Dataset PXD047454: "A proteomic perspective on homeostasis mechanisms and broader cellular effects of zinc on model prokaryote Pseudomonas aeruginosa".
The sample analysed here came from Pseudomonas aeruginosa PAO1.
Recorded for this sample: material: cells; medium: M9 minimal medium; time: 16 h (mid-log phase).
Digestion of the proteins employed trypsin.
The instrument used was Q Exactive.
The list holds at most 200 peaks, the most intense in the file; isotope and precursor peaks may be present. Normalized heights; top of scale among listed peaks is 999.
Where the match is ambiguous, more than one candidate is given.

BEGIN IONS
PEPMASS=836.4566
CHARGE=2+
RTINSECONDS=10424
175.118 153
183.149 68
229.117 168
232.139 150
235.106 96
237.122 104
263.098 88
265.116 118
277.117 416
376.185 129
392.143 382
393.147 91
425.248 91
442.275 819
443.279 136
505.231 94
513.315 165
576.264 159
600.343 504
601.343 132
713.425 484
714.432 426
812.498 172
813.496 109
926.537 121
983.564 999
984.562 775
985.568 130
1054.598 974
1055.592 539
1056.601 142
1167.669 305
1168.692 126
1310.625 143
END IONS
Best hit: IDFELAGNVLSAPIGR
Confidence in the match: 99%
Could also be: none close
Formula: C75H122N20O23
Theoretical neutral mass: 1670.8992 Da
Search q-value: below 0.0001
From protein: Ribonuclease R (rnr, Q9HUM7)
Location: 737-752
Organism: Pseudomonas aeruginosa
Residues the ladder does not order: I1-D2, P13-I14
Assignments: 175.118 = y1 | 232.139 = y2 | 442.275 = y4 | 513.315 = y5 | 600.343 = y6 | 713.425 = y7 | 812.498 = y8 | 926.537 = y9 | 983.564 = y10 | 1054.598 = y11 | 1167.669 = y12 | 229.117 = b2 | 376.185 = b3 | 505.231 = b4 | 425.248 = y4-17 | 277.117 = internal-FE | 392.143 = internal-DFE | 393.147 = internal-DFE isotope | 443.279 = y4 isotope | 601.343 = y6 isotope | 714.432 = y7 isotope | 813.496 = y8 isotope | 984.562 = y10 isotope | 985.568 = y10 2nd isotope